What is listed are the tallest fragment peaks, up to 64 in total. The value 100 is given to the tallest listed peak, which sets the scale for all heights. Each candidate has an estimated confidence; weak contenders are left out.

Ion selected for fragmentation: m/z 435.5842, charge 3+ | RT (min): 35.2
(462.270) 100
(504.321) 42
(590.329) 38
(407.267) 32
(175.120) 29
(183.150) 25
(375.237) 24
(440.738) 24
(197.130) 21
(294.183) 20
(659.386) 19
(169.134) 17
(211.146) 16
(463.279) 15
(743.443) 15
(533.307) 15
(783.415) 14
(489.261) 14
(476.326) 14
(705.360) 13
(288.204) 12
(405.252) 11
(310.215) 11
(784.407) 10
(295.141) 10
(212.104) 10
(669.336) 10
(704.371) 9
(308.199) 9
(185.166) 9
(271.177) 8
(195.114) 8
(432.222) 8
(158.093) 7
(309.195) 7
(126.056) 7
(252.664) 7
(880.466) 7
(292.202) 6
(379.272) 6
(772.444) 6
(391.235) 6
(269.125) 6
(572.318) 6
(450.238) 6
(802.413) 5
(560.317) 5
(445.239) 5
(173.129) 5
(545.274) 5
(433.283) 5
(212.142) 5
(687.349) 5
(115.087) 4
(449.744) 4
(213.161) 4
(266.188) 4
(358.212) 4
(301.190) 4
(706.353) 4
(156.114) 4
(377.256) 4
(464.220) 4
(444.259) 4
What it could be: {"VPLPPPNGASSLR": "99%"}
Mods: none | Calculated monoisotopic mass: 1303.7248 Da | Precursor error: +4.5 ppm | Matched intensity: 72% | Source protein: Amine oxidase [copper-containing] 2 (AOC2, O75106) | Organism: Homo sapiens | Order taken from the database: V1-P2
Matched peaks:
(462.270) 100 <y4>
(504.321) 42 <b5>
(590.329) 38 <y6>
(407.267) 32 <b4>
(175.120) 29 <y1>
(183.150) 25 <internal PL-CO>
(375.237) 24 <y3>
(440.738) 24 <y9-H2O(2+)>
(197.130) 21 <b2>
(294.183) 20 <?>
(659.386) 19 <?>
(169.134) 17 <a2>
(211.146) 16 <internal PL>
(463.279) 15 <?>
(743.443) 15 <?>
(533.307) 15 <y5>
(783.415) 14 <y8-H2O>
(489.261) 14 <y10-H2O(2+)>
(476.326) 14 <a5>
(705.360) 13 <?>
(288.204) 12 <y2>
(405.252) 11 <internal PLPP>
(310.215) 11 <b3>
(784.407) 10 <?>
(295.141) 10 <?>
(212.104) 10 <internal PN>
(669.336) 10 <?>
(704.371) 9 <y7>
(308.199) 9 <internal PLP>
(185.166) 9 <?>
(271.177) 8 <y2-NH3>
(195.114) 8 <internal PP>
(432.222) 8 <?>
(158.093) 7 <y1-NH3>
(309.195) 7 <?>
(126.056) 7 <?>
(252.664) 7 <?>
(880.466) 7 <y9-H2O>
(292.202) 6 <b3-H2O>
(379.272) 6 <a4>
(772.444) 6 <b8>
(391.235) 6 <?>
(269.125) 6 <internal PNG>
(572.318) 6 <y6-H2O>
(450.238) 6 <?>
(802.413) 5 <?>
(560.317) 5 <?>
(445.239) 5 <y4-NH3>
(173.129) 5 <?>
(545.274) 5 <?>
(433.283) 5 <?>
(212.142) 5 <?>
(687.349) 5 <y7-NH3>
(115.087) 4 <?>
(449.744) 4 <y9(2+)>
(213.161) 4 <?>
(266.188) 4 <?>
(358.212) 4 <y3-NH3>
(301.190) 4 <?>
(706.353) 4 <?>
(156.114) 4 <?>
(377.256) 4 <?>
(464.220) 4 <?>
(444.259) 4 <y4-H2O>

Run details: Organism: Homo sapiens. Cleavage enzyme: trypsin. How were the ions fragmented? By HCD.